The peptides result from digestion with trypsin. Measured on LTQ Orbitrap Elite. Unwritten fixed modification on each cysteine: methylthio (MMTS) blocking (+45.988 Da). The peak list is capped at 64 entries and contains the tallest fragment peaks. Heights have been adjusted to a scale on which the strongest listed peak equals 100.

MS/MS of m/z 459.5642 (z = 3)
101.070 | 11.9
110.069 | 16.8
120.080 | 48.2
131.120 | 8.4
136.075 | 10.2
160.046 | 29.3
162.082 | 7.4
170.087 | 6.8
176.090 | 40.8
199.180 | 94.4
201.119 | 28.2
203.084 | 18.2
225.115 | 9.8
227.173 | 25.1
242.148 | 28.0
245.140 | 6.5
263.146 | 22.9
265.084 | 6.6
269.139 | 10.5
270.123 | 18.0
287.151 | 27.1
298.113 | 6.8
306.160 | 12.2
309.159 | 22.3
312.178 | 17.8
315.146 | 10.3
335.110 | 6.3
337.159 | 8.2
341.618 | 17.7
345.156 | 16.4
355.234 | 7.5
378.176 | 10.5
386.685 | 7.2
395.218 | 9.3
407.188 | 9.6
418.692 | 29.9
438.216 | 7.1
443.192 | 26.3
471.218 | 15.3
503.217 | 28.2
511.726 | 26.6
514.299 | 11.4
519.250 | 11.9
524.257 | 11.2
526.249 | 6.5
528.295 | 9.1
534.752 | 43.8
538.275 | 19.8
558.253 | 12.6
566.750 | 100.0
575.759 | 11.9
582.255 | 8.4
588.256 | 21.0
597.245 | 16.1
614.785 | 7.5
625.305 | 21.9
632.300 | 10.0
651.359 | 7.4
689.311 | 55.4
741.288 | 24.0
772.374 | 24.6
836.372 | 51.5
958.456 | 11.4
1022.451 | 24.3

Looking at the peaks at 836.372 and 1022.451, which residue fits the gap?
The peaks are 186.079 apart, matching tryptophan (W) with residue mass 186.079.

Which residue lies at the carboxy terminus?
The residue is arginine (R).

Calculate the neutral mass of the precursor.
Applying (m/z − 1.00728) × 3 yields 1375.671 Da.

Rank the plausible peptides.
LLQWFTEM(ox)HR (99%)

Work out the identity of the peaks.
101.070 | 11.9 Imm-Q
110.069 | 16.8 Imm-H
120.080 | 48.2 Imm-F
131.120 | 8.4 ?
136.075 | 10.2 ?
160.046 | 29.3 ?
162.082 | 7.4 ?
170.087 | 6.8 ?
176.090 | 40.8 ?
199.180 | 94.4 a2
201.119 | 28.2 ?
203.084 | 18.2 ?
225.115 | 9.8 ?
227.173 | 25.1 b2
242.148 | 28.0 internal LQ
245.140 | 6.5 ?
263.146 | 22.9 ?
265.084 | 6.6 ?
269.139 | 10.5 ?
270.123 | 18.0 ?
287.151 | 27.1 internal QW-CO
298.113 | 6.8 ?
306.160 | 12.2 ?
309.159 | 22.3 ?
312.178 | 17.8 y2
315.146 | 10.3 internal QW
335.110 | 6.3 ?
337.159 | 8.2 ?
341.618 | 17.7 ?
345.156 | 16.4 y5++
355.234 | 7.5 b3
378.176 | 10.5 ?
386.685 | 7.2 ?
395.218 | 9.3 y3-CH4SO
407.188 | 9.6 ?
418.692 | 29.9 y6++
438.216 | 7.1 ?
443.192 | 26.3 ?
471.218 | 15.3 ?
503.217 | 28.2 y7-NH3++
511.726 | 26.6 y7++
514.299 | 11.4 ?
519.250 | 11.9 ?
524.257 | 11.2 y4-CH4SO
526.249 | 6.5 ?
528.295 | 9.1 ?
534.752 | 43.8 ?
538.275 | 19.8 ?
558.253 | 12.6 ?
566.750 | 100.0 y8-H2O++
575.759 | 11.9 y8++
582.255 | 8.4 ?
588.256 | 21.0 y4
597.245 | 16.1 ?
614.785 | 7.5 ?
625.305 | 21.9 y5-CH4SO
632.300 | 10.0 y9++
651.359 | 7.4 ?
689.311 | 55.4 ?
741.288 | 24.0 ?
772.374 | 24.6 y6-CH4SO
836.372 | 51.5 y6
958.456 | 11.4 y7-CH4SO
1022.451 | 24.3 y7

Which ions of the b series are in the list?
b2 and b3.

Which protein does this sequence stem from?
HTH_48 domain-containing protein (A0A183FYI1), residues 55 to 64; number of other genes with the same peptide: 1.